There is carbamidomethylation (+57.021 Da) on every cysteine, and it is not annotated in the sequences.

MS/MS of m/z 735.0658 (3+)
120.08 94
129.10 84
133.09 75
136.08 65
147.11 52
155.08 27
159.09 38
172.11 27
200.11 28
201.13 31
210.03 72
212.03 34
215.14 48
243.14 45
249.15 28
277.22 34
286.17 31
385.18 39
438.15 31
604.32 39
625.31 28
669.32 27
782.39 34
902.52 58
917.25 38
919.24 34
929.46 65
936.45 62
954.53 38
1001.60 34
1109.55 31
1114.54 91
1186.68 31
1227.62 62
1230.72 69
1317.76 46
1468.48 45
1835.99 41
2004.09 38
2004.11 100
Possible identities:
  QAPAFEELSTKVEILETGIK, probability 90%
Molecular formula: C99H163N23O33 | Error: -1.3 ppm | Organism: Bacillus thuringiensis
Explained peaks:
120.08 94 imm(F)
129.10 84 y1-H2O
133.09 75 n/a
136.08 65 n/a
147.11 52 y1
155.08 27 n/a
159.09 38 n/a
172.11 27 a2
200.11 28 b2
201.13 31 y4-NH3++
210.03 72 n/a
212.03 34 n/a
215.14 48 n/a
243.14 45 n/a
249.15 28 n/a
277.22 34 n/a
286.17 31 n/a
385.18 39 n/a
438.15 31 n/a
604.32 39 n/a
625.31 28 n/a
669.32 27 n/a
782.39 34 n/a
902.52 58 y8
917.25 38 n/a
919.24 34 n/a
929.46 65 n/a
936.45 62 n/a
954.53 38 n/a
1001.60 34 y9
1109.55 31 n/a
1114.54 91 n/a
1186.68 31 n/a
1227.62 62 n/a
1230.72 69 y11
1317.76 46 y12
1468.48 45 n/a
1835.99 41 y16
2004.09 38 y18
2004.11 100 n/a

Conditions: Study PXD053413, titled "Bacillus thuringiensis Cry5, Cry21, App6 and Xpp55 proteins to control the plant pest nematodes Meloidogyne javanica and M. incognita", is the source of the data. Sample origin: Bacillus thuringiensis. For digestion, trypsin was used. Analysis was carried out on TripleTOF 6600.